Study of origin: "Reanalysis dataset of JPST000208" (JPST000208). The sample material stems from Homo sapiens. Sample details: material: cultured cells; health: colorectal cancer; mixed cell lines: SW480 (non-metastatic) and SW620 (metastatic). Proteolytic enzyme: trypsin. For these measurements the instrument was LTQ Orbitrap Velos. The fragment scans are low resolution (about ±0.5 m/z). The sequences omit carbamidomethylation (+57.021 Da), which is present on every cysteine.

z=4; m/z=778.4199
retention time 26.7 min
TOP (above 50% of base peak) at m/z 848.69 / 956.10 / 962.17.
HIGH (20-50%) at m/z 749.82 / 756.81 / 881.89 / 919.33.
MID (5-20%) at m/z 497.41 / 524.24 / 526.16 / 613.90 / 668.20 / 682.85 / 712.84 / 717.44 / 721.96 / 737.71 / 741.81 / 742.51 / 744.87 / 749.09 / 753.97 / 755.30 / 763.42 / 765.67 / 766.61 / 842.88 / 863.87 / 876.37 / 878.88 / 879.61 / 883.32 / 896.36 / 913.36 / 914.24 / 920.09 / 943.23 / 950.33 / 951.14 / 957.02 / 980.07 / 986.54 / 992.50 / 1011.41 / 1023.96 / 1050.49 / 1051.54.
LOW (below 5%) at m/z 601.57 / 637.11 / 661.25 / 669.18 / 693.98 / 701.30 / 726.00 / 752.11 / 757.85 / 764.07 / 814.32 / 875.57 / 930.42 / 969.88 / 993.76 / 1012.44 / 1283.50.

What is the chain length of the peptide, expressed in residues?
26 amino acid residues.

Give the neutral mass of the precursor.
Applying (m/z − 1.00728) × 4 yields 3109.650 Da.

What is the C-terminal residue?
Arginine, written R.

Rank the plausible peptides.
VQQLVPKRDHALLEEQSKQQSNEHLR
How sure: 99%

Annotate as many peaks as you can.
668.20,y5
749.82,b13^2+
755.30,y6
848.69,y21^3+
863.87,y14^2+
878.88,b15^2+
881.89,y22^3+
883.32,y7
896.36,b23^3+
919.33,y23^3+
962.17,y24^3+
986.54,b17^2+
1011.41,y8
1012.44,y8 13C
1023.96,y17^2+
1050.49,b18^2+

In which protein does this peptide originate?
Alpha-actinin-4 (ACTN4, O43707), residues 626 to 651.

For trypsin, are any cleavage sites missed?
Missed cleavages: 3; C-terminal to K7, R8 and K18.